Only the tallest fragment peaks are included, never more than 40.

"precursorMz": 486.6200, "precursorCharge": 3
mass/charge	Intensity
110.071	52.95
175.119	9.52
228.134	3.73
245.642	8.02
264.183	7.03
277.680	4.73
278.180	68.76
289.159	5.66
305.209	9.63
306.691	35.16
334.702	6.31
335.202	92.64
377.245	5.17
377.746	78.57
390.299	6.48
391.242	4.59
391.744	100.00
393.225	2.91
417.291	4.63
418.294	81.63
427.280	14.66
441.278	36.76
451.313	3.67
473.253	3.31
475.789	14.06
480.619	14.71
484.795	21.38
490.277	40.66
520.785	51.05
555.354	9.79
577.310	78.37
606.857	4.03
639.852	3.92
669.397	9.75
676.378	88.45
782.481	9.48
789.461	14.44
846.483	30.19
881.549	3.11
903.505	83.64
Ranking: {"[iTRAQ8plex]-IHGGIVSPFAR": "firm, 99%"}
Modified residues: an iTRAQ 8-plex tag on the N-terminus
Elemental formula: C60[13C]7H108N19[15N]O16
Calculated monoisotopic mass: 1456.8457 Da
Precursor mass error: -5.2 ppm
Cleavages seen: 10 of 10
Protein's organism: Phaeodactylum tricornutum
Precursor neutral mass: 1456.838 Da
Order not shown by the fragments: none
Interpreted peaks: 110.071 = H immonium; 175.119 = y1; 228.134 = int GGI; 245.642 = y4++; 278.180 = b2++; 289.159 = y5++; 306.691 = b3++; 335.202 = b4++; 390.299 = a1; 391.744 = b5++; 393.225 = y3; 418.294 = b1; 441.278 = b6++; 473.253 = y4-NH3; 475.789 = b7-H2O++; 480.619 = precursor-H2O+++; 484.795 = b7++; 490.277 = y4; 520.785 = y10++; 555.354 = b2; 577.310 = y5; 606.857 = b9++; 669.397 = b4; 676.378 = y6; 782.481 = b5; 789.461 = y7; 846.483 = y8; 881.549 = b6; 903.505 = y9

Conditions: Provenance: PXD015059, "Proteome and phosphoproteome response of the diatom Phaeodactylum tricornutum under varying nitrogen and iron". The biological source of the sample is Phaeodactylum tricornutum. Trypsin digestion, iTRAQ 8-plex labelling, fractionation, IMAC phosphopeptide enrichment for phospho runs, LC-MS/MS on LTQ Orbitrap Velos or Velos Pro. Experimental condition: material: cells. The proteins underwent trypsin digestion. Instrument: LTQ Orbitrap Velos.